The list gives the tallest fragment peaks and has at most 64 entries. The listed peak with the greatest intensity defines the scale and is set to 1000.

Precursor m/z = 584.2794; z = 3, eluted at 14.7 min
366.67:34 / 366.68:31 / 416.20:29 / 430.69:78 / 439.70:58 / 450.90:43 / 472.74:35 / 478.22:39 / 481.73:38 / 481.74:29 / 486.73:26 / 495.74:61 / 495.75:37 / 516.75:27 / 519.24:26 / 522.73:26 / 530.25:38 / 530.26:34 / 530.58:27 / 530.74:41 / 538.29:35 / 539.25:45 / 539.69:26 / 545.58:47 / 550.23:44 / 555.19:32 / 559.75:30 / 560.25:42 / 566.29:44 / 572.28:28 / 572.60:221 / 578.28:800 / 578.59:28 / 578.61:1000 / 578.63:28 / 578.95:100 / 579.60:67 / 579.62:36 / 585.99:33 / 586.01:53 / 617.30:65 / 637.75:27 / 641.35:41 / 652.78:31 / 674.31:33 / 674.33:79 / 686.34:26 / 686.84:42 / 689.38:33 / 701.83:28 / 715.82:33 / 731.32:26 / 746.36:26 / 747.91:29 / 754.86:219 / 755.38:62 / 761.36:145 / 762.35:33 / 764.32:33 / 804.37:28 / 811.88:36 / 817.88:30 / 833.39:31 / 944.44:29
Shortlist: {"QNHRPDELSGGEQQR": "99%"}
Chemical formula: C69H111N27O27
Error: +1.2 ppm
Intensity explained: 61%
Bonds covered: 7 of 14
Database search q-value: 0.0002
Taxon: Candidatus Lokiarchaeum
Labelled peaks: b7-NH3^2 (430.69); b8-H2O^2 (486.73); b8^2 (495.74); b4-NH3 (519.24); b9-H2O^2 (530.25); b9-NH3^2 (530.74); b9^2 (539.25); y10^2 (559.75); parent-H2O^3 (578.28); parent-NH3^3 (578.61); y5 (617.30); y6 (674.33); y12^2 (686.34); y12^2 iso1 (686.84); b13-H2O^2 (715.82); b6-NH3 (731.32); y13-NH3^2 (746.36); y13^2 (754.86); y7 (761.36); y14^2 (811.88)

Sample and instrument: The material is from Candidatus Lokiarchaeum ossiferum. The sample: material: formaldehyde-crosslinked cell lysate; treatment: IgG beads (control); extract: immunoprecipitation, on-bead digest. The peptides come from proteins digested with trypsin. Spectra were acquired on timsTOF HT.